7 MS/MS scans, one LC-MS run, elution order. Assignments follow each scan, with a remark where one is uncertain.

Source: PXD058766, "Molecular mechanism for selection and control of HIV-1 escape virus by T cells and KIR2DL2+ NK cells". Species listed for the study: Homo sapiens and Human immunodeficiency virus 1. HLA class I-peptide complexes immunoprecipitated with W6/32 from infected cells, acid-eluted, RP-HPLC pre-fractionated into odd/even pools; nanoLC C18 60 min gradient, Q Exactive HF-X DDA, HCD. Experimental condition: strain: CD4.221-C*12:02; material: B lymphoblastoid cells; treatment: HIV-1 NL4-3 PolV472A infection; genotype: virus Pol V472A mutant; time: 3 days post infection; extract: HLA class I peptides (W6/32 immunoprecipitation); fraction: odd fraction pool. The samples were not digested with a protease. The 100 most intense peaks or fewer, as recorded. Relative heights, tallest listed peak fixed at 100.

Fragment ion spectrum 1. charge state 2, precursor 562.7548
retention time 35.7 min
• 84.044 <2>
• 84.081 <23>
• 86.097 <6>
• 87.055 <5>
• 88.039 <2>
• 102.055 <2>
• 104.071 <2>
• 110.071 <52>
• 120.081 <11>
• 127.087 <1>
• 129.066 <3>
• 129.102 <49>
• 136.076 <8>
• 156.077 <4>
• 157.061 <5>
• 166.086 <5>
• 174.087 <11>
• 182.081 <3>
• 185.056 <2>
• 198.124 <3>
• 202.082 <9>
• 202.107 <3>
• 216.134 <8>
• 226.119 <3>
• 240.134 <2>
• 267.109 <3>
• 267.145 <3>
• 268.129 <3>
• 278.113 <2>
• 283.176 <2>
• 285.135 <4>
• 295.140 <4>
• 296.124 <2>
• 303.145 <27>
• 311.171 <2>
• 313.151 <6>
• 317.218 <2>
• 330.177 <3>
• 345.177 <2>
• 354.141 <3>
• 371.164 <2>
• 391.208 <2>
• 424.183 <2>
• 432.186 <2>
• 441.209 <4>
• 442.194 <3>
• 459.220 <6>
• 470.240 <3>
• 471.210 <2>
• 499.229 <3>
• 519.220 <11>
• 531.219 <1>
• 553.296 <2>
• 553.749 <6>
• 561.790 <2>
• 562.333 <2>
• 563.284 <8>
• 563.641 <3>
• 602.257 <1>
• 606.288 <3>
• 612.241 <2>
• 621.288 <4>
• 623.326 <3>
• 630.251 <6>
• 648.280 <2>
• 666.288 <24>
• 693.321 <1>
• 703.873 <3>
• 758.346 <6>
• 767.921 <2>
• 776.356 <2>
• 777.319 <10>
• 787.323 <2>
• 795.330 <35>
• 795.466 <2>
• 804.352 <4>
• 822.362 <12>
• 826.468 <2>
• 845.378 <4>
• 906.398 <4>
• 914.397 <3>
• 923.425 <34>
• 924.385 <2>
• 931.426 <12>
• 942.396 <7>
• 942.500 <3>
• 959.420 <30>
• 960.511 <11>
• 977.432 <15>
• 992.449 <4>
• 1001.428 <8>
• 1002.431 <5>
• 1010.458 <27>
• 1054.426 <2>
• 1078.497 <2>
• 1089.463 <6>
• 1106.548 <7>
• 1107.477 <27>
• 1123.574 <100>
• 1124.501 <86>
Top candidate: NSKEFSEHF (prob. 0.99)
Modified residues: none | Observed mass: 1123.495 Da | Order taken from the database: none
Fragment annotation:
* 166.086 = y1
* 303.145 = y2
* 432.186 = y3
* 519.220 = y4
* 666.288 = y5
* 795.330 = y6
* 923.425 = y7
* 1010.458 = y8
* 202.082 = b2
* 330.177 = b3
* 459.220 = b4
* 606.288 = b5
* 693.321 = b6
* 822.362 = b7
* 959.420 = b8
* 285.135 = y2-H2O
* 648.280 = y5-H2O
* 777.319 = y6-H2O
* 906.398 = y7-NH3
* 992.449 = y8-H2O
* 185.056 = b2-NH3
* 313.151 = b3-NH3
* 441.209 = b4-H2O
* 442.194 = b4-NH3
* 804.352 = b7-H2O
* 942.396 = b8-NH3
* 471.210 = b8-H2O^2+
* 87.055 = a1
* 174.087 = a2
* 931.426 = a8
* 553.749 = parent-H2O^2+
* 1124.501 = parent
* 198.124 = internal-SK-H2O
* 216.134 = internal-SK
* 267.109 = internal-EH
* 345.177 = internal-SKE
* 354.141 = internal-SEH
* 84.044 = imm(E-H2O)
* 84.081 = imm(K-NH3)
* 102.055 = imm(E)
* 110.071 = imm(H)
* 120.081 = imm(F)

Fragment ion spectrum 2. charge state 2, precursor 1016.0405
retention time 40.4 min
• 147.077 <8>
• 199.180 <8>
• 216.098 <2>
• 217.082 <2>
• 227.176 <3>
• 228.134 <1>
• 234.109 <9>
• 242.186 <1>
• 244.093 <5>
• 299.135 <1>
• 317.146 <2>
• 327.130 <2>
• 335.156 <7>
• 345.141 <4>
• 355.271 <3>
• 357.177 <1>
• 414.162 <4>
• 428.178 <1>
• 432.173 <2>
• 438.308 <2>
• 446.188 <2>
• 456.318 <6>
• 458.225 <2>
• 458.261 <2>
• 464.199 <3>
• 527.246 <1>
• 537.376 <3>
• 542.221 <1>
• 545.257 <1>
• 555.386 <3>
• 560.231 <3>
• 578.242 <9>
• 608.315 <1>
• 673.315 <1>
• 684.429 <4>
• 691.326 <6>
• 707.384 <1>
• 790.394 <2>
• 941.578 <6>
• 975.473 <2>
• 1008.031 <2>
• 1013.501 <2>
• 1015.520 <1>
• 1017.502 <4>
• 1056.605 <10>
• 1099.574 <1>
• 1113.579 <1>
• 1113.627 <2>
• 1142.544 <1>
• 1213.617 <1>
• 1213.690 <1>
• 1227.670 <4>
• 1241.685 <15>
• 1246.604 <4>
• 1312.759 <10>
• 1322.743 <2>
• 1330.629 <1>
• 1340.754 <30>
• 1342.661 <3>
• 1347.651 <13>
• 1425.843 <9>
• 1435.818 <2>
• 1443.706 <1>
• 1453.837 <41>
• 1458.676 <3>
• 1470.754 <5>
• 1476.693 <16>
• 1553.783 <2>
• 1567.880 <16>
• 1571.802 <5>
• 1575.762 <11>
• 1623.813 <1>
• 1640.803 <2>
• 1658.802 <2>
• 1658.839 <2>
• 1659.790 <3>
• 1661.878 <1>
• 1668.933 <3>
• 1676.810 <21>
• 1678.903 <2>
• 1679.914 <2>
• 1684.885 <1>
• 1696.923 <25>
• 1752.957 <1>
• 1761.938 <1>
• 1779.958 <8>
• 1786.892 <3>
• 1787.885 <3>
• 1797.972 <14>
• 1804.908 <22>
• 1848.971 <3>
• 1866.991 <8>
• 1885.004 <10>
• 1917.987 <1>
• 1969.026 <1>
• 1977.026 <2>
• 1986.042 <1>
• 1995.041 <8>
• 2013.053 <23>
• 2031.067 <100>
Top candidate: LIKTVETRDGQVINETSQ (prob. 0.99)
Modified residues: none | Observed mass: 2030.066 Da | Order taken from the database: none
Fragment annotation:
* 147.077 = y1
* 234.109 = y2
* 335.156 = y3
* 464.199 = y4
* 578.242 = y5
* 691.326 = y6
* 790.394 = y7
* 975.473 = y9
* 1246.604 = y11
* 1347.651 = y12
* 1476.693 = y13
* 1575.762 = y14
* 1676.810 = y15
* 1804.908 = y16
* 1917.987 = y17
* 227.176 = b2
* 355.271 = b3
* 456.318 = b4
* 555.386 = b5
* 684.429 = b6
* 941.578 = b8
* 1056.605 = b9
* 1113.627 = b10
* 1241.685 = b11
* 1340.754 = b12
* 1453.837 = b13
* 1567.880 = b14
* 1696.923 = b15
* 1797.972 = b16
* 1885.004 = b17
* 216.098 = y2-H2O
* 217.082 = y2-NH3
* 317.146 = y3-H2O
* 446.188 = y4-H2O
* 560.231 = y5-H2O
* 673.315 = y6-H2O
* 1330.629 = y12-NH3
* 1458.676 = y13-H2O
* 1658.802 = y15-H2O
* 1659.790 = y15-NH3
* 1786.892 = y16-H2O
* 438.308 = b4-H2O
* 537.376 = b5-H2O
* 1322.743 = b12-H2O
* 1435.818 = b13-H2O
* 1678.903 = b15-H2O
* 1779.958 = b16-H2O
* 1866.991 = b17-H2O
* 199.180 = a2
* 1213.690 = a11
* 1312.759 = a12
* 1425.843 = a13
* 1668.933 = a15
* 2031.067 = parent
* 228.134 = internal-QV
* 242.186 = internal-IK
* 244.093 = internal-NE
* 327.130 = internal-NET-H2O
* 345.141 = internal-NET
* 357.177 = internal-INE
* 432.173 = internal-NETS
* 458.225 = internal-INET
* 458.261 = internal-KTVE
* 1679.914 = b15-H2O isotope
* 1787.885 = y16-H2O isotope

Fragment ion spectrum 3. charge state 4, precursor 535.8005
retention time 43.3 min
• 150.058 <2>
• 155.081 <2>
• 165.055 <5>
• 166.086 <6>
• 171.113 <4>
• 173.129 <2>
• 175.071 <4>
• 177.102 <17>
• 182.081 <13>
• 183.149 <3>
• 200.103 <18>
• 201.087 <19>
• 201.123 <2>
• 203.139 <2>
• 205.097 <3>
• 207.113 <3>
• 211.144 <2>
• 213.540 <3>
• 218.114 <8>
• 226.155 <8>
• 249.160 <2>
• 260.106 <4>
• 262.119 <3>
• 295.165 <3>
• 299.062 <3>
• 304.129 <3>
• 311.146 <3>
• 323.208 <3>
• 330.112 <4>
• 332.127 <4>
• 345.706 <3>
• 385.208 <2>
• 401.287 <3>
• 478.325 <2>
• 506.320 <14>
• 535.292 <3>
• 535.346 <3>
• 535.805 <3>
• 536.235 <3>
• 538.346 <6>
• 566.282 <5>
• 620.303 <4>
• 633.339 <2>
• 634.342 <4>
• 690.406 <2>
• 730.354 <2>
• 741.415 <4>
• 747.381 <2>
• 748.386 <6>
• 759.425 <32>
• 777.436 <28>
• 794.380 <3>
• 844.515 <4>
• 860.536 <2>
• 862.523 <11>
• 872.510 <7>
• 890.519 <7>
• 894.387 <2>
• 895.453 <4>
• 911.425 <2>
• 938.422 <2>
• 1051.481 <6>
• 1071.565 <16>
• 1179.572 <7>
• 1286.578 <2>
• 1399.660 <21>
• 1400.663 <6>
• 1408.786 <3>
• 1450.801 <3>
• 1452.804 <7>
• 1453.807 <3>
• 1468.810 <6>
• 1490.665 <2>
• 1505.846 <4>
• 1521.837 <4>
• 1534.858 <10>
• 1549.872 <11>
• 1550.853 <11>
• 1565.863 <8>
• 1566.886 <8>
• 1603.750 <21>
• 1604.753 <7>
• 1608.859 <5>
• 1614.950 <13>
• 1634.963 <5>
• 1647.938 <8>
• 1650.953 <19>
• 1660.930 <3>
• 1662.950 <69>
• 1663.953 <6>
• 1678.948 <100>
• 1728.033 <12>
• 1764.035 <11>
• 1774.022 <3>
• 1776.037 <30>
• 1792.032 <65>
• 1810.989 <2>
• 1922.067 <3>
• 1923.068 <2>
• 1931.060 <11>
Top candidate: KPPKPVSKM[Oxidation]RMATPLLMQA (prob. 0.45); else KPPKPVSKMRM[Oxidation]ATPLLMQA (prob. 0.40); else none of these (prob. 0.15)
The peaks do not settle the modification site.
Observed mass: 2139.173 Da
Fragment annotation (first sequence):
* 218.114 = y2
* 747.381 = y13^2+
* 226.155 = b2
* 323.208 = b3
* 1468.810 = b13
* 1565.863 = b14
* 1678.948 = b15
* 1792.032 = b16
* 200.103 = y2-H2O
* 201.087 = y2-NH3
* 332.127 = y3-NH3
* 1450.801 = b13-H2O
* 1614.950 = b15-CH4SO
* 1660.930 = b15-H2O
* 1728.033 = b16-CH4SO
* 1774.022 = b16-H2O
* 1650.953 = a15
* 1764.035 = a16

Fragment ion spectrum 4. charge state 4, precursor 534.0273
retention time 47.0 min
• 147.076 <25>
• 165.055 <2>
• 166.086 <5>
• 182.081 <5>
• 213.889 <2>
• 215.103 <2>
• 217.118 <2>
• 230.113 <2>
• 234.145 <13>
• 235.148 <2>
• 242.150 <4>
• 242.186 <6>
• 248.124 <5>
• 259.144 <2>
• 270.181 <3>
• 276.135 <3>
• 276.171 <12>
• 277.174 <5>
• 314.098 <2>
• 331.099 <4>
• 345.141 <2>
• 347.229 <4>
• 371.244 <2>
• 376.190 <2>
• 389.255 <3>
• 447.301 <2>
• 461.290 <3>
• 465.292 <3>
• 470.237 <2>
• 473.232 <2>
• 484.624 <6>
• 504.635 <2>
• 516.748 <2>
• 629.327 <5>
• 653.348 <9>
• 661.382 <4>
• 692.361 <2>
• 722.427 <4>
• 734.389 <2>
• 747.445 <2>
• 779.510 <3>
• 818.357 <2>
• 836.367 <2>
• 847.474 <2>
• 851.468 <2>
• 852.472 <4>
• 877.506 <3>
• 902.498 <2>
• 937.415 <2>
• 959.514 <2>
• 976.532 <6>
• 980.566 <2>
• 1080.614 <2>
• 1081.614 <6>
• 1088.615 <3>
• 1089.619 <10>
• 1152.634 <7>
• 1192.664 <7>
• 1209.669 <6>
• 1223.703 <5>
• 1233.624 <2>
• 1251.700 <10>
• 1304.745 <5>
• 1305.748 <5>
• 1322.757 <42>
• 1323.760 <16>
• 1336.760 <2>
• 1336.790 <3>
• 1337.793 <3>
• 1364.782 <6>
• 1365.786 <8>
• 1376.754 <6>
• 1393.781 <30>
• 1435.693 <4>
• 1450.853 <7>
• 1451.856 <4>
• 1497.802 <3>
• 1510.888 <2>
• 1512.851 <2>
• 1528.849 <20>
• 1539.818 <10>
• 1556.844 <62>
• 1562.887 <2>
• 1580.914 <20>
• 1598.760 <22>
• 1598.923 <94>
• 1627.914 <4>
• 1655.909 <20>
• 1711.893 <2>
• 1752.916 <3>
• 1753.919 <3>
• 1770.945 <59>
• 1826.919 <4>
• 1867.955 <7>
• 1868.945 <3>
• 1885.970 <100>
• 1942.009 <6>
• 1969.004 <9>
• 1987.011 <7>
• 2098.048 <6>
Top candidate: RPGRGEPRFIAVGYVDDTQ (prob. 0.99)
Modified residues: none | Observed mass: 2132.080 Da | Order taken from the database: R1-R4, G5-E6, P7-V12
Fragment annotation:
* 147.076 = y1
* 248.124 = y2
* 234.145 = b4^2+
* 653.348 = b6
* 1336.760 = b12
* 1393.781 = b13
* 1556.844 = b14
* 1655.909 = b15
* 1770.945 = b16
* 1885.970 = b17
* 629.327 = b17^3+
* 1987.011 = b18
* 230.113 = y2-H2O
* 345.141 = y3-H2O
* 1376.754 = b13-NH3
* 1539.818 = b14-NH3
* 1752.916 = b16-H2O
* 1753.919 = b16-NH3
* 1867.955 = b17-H2O
* 1969.004 = b18-H2O
* 1365.786 = a13
* 1528.849 = a14
* 1627.914 = a15
* 215.103 = internal-VD
* 1868.945 = b17-H2O isotope

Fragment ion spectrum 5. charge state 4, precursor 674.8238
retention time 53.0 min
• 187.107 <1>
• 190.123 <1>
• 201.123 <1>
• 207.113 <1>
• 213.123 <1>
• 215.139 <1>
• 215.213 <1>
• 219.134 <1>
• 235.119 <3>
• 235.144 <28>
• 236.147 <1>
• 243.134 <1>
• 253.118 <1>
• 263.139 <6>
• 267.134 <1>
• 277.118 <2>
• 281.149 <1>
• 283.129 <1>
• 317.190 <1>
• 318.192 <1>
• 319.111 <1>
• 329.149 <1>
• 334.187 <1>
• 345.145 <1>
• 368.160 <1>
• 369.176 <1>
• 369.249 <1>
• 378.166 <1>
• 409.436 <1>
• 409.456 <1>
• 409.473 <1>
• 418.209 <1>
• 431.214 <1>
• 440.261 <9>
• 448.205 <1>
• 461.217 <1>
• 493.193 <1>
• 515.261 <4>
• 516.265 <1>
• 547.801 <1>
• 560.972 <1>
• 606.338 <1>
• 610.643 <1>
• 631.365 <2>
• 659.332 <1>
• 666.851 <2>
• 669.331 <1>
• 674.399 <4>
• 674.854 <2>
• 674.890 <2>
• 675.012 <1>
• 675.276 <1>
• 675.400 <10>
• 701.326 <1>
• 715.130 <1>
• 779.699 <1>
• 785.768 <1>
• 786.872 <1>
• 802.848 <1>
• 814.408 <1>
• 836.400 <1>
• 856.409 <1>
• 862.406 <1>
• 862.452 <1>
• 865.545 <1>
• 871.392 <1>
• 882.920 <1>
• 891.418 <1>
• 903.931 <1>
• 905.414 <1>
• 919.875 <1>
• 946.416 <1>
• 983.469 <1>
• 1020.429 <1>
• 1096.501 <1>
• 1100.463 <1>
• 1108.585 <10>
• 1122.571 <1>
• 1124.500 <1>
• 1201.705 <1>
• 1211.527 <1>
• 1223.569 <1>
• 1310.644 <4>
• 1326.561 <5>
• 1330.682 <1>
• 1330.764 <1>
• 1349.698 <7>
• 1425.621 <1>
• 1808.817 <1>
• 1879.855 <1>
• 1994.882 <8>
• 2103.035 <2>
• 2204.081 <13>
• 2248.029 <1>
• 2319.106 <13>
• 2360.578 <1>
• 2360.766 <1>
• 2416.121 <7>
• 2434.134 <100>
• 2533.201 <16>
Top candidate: YVDDTQFVRFDSDAASPRGEPRAP (prob. 0.90)
Modified residues: none | Observed mass: 2695.266 Da | Order taken from the database: Q6-R9, F10-D11, S12-D13, A14-E20, P21-R22, A23-P24
Fragment annotation:
* 187.107 = y2
* 440.261 = y4
* 1108.585 = y11
* 1310.644 = y13
* 786.872 = y15^2+
* 2103.035 = y19
* 2204.081 = y20
* 2319.106 = y21
* 2434.134 = y22
* 2533.201 = y23
* 263.139 = b2
* 378.166 = b3
* 493.193 = b4
* 862.452 = y8-NH3
* 856.409 = y16-NH3^2+
* 2416.121 = y22-H2O
* 235.144 = a2
* 236.147 = a2 isotope

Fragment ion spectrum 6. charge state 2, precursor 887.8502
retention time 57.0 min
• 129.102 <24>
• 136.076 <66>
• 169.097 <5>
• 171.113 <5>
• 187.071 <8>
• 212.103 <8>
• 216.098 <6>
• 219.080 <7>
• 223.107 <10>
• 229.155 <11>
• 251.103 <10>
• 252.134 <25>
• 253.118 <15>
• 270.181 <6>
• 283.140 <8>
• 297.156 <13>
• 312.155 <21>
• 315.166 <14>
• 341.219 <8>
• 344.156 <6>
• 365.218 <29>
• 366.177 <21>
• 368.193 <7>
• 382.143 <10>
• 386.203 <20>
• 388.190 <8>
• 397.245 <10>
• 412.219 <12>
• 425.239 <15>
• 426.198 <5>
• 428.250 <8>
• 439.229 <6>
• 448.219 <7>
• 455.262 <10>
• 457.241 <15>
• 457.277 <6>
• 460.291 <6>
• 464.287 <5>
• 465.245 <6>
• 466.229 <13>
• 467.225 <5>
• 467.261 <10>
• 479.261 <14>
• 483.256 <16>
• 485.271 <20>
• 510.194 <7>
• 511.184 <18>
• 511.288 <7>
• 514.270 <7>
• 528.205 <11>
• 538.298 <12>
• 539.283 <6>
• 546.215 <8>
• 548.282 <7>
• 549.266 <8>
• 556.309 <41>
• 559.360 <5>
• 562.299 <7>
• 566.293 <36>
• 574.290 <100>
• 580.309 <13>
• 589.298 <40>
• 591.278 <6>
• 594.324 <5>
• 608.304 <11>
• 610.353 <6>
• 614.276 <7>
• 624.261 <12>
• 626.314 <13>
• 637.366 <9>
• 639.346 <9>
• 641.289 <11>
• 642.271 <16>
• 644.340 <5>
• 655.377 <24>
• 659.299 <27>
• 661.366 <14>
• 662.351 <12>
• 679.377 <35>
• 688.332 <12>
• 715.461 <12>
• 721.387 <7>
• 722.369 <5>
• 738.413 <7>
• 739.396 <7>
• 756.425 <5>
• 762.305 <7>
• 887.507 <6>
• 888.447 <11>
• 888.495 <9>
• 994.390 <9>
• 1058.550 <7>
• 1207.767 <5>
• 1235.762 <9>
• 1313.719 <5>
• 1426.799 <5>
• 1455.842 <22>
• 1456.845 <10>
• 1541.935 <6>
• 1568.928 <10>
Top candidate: M[Oxidation]AYEPQGGSGYDYSYA (prob. 0.90)
Modified residues: oxidation on M1 | Observed mass: 1773.686 Da | Order taken from the database: M1-A2, P5-G10, Y11-S14, Y15-A16
Fragment annotation:
* 253.118 = y2
* 219.080 = b2
* 382.143 = b3
* 511.184 = b4
* 994.390 = b10
* 136.076 = imm(Y)

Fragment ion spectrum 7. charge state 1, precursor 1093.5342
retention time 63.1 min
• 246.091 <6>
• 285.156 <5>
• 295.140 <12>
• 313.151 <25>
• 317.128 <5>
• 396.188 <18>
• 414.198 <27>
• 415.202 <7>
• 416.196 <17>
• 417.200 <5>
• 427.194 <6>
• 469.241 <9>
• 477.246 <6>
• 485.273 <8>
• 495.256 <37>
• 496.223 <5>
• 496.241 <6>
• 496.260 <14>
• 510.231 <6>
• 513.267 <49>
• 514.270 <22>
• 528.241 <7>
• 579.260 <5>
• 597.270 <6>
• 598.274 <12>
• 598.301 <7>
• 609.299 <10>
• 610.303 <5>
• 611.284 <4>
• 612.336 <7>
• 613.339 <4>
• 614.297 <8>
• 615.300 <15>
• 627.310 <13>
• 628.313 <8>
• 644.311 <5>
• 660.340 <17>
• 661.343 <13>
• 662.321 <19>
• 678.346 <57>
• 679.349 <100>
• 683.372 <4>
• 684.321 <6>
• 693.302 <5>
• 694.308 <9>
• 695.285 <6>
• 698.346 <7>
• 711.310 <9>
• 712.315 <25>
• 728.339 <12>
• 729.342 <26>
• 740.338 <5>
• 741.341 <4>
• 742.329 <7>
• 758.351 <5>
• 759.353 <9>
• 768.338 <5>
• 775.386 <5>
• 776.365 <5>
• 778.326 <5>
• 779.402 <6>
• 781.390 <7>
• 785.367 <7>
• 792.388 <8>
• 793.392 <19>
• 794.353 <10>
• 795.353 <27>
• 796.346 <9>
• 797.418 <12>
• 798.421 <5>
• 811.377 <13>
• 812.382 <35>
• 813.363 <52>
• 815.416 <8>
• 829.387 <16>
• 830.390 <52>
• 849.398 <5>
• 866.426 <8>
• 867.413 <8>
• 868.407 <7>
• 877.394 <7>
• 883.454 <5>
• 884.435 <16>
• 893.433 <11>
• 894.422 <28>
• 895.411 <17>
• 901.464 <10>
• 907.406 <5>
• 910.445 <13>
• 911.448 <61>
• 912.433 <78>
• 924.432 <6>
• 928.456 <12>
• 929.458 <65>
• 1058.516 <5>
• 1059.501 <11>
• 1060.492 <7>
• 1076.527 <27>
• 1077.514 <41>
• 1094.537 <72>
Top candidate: VAMNPTNTVF (prob. 0.99)
Modified residues: none | Observed mass: 1092.527 Da | Order taken from the database: V1-M3, P5-T6
Fragment annotation:
* 678.346 = y6
* 792.388 = y7
* 416.196 = b4
* 614.297 = b6
* 728.339 = b7
* 829.387 = b8
* 928.456 = b9
* 660.340 = y6-H2O
* 496.223 = b5-NH3
* 597.270 = b6-NH3
* 711.310 = b7-NH3
* 811.377 = b8-H2O
* 910.445 = b9-H2O
* 417.200 = b4 isotope
* 661.343 = y6-H2O isotope